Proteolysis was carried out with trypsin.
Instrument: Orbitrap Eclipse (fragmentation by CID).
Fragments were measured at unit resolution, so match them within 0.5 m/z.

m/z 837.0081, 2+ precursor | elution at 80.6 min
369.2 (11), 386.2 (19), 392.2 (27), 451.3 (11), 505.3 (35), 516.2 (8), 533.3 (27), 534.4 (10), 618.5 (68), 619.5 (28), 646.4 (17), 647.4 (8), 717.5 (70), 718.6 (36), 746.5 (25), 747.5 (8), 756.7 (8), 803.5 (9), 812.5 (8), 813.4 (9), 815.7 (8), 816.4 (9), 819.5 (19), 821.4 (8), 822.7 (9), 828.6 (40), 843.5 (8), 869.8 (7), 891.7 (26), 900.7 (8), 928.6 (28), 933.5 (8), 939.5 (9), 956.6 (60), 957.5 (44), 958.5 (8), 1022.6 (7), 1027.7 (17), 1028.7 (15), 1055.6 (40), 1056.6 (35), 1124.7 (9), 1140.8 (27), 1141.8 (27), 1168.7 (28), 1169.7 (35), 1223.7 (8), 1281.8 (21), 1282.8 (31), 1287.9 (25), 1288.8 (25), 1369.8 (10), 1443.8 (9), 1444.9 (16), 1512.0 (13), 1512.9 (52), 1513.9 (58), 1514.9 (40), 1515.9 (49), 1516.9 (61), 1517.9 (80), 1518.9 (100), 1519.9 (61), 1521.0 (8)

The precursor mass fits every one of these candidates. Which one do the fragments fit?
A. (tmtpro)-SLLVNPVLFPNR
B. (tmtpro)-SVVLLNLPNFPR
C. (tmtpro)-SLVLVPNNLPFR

(A)

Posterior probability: 98%
Marked peaks: y3 386.2, y4 533.3, y5 646.4, y8 956.6, y9 1055.6, y10 1168.7, y11 1281.8, b1 392.2, b2 505.3, b3 618.5, b4 717.5, b6 928.6, b7 1027.7, b8 1140.8, b9 1287.9, y3-NH3 369.2, y4-NH3 516.2, y8-NH3 939.5, a5 803.5, a6 900.7, y4 isotope 534.4, b3 isotope 619.5, y5 isotope 647.4, b4 isotope 718.6, y8 isotope 957.5